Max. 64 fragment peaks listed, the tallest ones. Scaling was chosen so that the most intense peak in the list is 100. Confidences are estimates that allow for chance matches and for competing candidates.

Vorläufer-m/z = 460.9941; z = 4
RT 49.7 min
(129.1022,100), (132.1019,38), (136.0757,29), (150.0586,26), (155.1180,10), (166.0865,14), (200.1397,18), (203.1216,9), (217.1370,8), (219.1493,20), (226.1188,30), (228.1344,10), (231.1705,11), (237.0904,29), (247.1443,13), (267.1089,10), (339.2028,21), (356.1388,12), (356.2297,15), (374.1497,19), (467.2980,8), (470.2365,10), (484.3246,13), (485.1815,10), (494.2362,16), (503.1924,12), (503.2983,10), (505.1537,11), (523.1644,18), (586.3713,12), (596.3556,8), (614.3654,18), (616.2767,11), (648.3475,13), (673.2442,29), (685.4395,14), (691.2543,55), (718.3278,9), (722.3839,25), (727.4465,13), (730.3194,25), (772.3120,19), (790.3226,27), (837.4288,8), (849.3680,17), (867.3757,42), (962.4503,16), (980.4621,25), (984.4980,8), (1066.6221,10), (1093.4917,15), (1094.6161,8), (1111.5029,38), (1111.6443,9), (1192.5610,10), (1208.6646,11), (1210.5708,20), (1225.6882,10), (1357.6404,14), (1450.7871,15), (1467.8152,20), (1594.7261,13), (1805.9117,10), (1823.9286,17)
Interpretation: KNLKFVMLHNLEHSM
How sure: 0.99
PTMs: none; Chemical formula: C82H133N23O21S2; Theoretical neutral mass: 1839.9488 Da; Matched intensity: 53%; Species: Homo sapiens; Residues whose order the peaks leave open: K1-L3
Assigned peaks:
(129.1022,100) "unassigned", (132.1019,38) "unassigned", (136.0757,29) "unassigned", (150.0586,26) "y1", (155.1180,10) "unassigned", (166.0865,14) "unassigned", (200.1397,18) "internal NL-28", (203.1216,9) "unassigned", (217.1370,8) "unassigned", (219.1493,20) "internal FV-28", (226.1188,30) "b2-17", (228.1344,10) "internal NL", (231.1705,11) "unassigned", (237.0904,29) "y2", (247.1443,13) "internal FV", (267.1089,10) "internal EH", (339.2028,21) "b3-17", (356.1388,12) "y3-18", (356.2297,15) "b3", (374.1497,19) "y3", (467.2980,8) "b4-17", (470.2365,10) "unassigned", (484.3246,13) "b4", (485.1815,10) "y4-18", (494.2362,16) "internal HNLE", (503.1924,12) "y4", (503.2983,10) "internal NLKF", (505.1537,11) "unassigned", (523.1644,18) "unassigned", (586.3713,12) "unassigned", (596.3556,8) "unassigned", (614.3654,18) "b5-17", (616.2767,11) "y5", (648.3475,13) "unassigned", (673.2442,29) "unassigned", (685.4395,14) "unassigned", (691.2543,55) "unassigned", (718.3278,9) "unassigned", (722.3839,25) "unassigned", (727.4465,13) "unassigned", (730.3194,25) "y6", (772.3120,19) "unassigned", (790.3226,27) "unassigned", (837.4288,8) "unassigned", (849.3680,17) "y7-18", (867.3757,42) "y7", (962.4503,16) "y8-18", (980.4621,25) "y8", (984.4980,8) "unassigned", (1066.6221,10) "unassigned", (1093.4917,15) "y9-18", (1094.6161,8) "b9-17", (1111.5029,38) "y9", (1111.6443,9) "b9", (1192.5610,10) "y10-18", (1208.6646,11) "b10-17", (1210.5708,20) "y10", (1225.6882,10) "b10", (1357.6404,14) "y11", (1450.7871,15) "b12-17", (1467.8152,20) "b12", (1594.7261,13) "unassigned", (1805.9117,10) "unassigned", (1823.9286,17) "unassigned"

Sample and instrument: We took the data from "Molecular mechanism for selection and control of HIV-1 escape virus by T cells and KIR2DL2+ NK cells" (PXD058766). The study's record names Homo sapiens and Human immunodeficiency virus 1. Recorded for this sample: strain: CD4.221-C*12:02; material: B lymphoblastoid cells; treatment: HIV-1 NL4-3 PolV472A infection; genotype: virus Pol V472A mutant; time: 3 days post infection; extract: HLA class I peptides (W6/32 immunoprecipitation); fraction: even fraction pool. Was there a digestion step? No, the peptides were measured without protease treatment. MS used: Q Exactive HF.